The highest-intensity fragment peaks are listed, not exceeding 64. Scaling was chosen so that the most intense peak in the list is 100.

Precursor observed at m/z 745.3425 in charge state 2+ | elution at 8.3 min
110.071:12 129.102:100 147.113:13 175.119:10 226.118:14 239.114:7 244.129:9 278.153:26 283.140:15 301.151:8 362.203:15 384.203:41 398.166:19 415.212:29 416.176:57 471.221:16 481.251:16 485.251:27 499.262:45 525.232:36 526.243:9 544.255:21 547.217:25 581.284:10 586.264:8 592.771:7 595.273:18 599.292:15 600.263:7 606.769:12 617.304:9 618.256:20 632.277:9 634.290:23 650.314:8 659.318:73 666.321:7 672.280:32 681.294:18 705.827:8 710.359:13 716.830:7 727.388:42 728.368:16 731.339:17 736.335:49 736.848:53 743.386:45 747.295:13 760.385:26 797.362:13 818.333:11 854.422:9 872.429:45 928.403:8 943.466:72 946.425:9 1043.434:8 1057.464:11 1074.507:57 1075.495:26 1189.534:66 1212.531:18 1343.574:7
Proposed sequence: GDKDMAEAKEHMK, 0.99
Mods: none
Formula: C60H100N18O22S2
Cleavages seen: 12 of 12
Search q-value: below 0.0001
Matched peaks:
  110.071 immonium H
  129.102 y1-H2O
  147.113 y1
  244.129 int DK
  278.153 y2
  283.140 b3-H2O
  301.151 b3
  398.166 b4-H2O
  415.212 y3
  416.176 b4
  526.243 y4-H2O
  544.255 y4
  547.217 b5
  586.264 y10-H2O++
  595.273 y10++
  606.769 b11++
  618.256 b6
  650.314 y11-H2O++
  659.318 y11++
  716.830 y12++
  736.335 prec-H2O++
  743.386 y6
  747.295 b7
  818.333 b8
  854.422 y7-H2O
  872.429 y7
  943.466 y8
  946.425 b9
  1057.464 b10-H2O
  1074.507 y9
  1189.534 y10
  1212.531 b11
  1343.574 b12

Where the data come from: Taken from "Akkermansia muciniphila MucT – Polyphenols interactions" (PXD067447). This sample is of Akkermansia muciniphila ATCC BAA-835 origin. Digestion enzyme: trypsin. The mass spectrometer used was Orbitrap Exploris 480, with HCD as the fragmentation method.